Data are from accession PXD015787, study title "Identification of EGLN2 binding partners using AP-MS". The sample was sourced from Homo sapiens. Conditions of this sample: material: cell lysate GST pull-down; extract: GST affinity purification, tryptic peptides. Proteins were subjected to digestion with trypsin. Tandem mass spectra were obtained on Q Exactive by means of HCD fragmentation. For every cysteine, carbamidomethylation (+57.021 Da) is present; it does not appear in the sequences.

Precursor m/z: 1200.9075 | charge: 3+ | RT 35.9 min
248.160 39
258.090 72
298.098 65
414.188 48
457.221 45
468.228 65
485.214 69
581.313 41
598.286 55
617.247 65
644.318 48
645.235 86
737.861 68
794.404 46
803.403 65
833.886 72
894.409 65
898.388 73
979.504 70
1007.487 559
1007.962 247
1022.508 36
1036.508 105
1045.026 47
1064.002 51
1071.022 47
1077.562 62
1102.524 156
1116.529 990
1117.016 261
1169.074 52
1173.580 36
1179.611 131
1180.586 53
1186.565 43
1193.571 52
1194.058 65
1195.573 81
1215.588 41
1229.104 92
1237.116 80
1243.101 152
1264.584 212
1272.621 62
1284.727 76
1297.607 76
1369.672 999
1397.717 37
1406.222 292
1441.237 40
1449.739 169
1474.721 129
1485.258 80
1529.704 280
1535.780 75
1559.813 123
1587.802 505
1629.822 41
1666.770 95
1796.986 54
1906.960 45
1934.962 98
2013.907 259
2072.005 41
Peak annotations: y9 803.403, y12 +PSE 1116.529, y13 +V 1215.588, y14 +G 1272.621, y15 +P 1369.672, y16 +C 1529.704, y17 +H 1666.770, y17^2 833.886, y20 +PSY 2013.907, y21^2 +L 1064.002, y23^2 +PL 1169.074, y25^2 +PC 1297.607, b6 644.318, b8 +SY 894.409, b11 +LPC 1264.584, b13 +PL 1474.721, b13^2 737.861, b14 +L 1587.802, b14^2 794.404, b17 +PSY 1934.962, b18 +H 2072.005, b18^2 1036.508, b21^2 +CPG 1193.571, b22^2 +V 1243.101, a14 1559.813, a17 1906.960, internal PC 258.090, internal HC 298.098, internal LPCP 468.228, internal PSYH 485.214, internal PCPLL 581.313
Ranking:
* ARMGVESYLPCPLLPSYHCPGVPSEASAGSGTPR	0.90
Protein: Prolyl hydroxylase EGLN2 (EGLN2, Q96KS0)
Order not fixed by the main ion series: A1-E6, S7-Y8, P10-C11, P12-L13, P15-Y17, P23-E25, A26-R34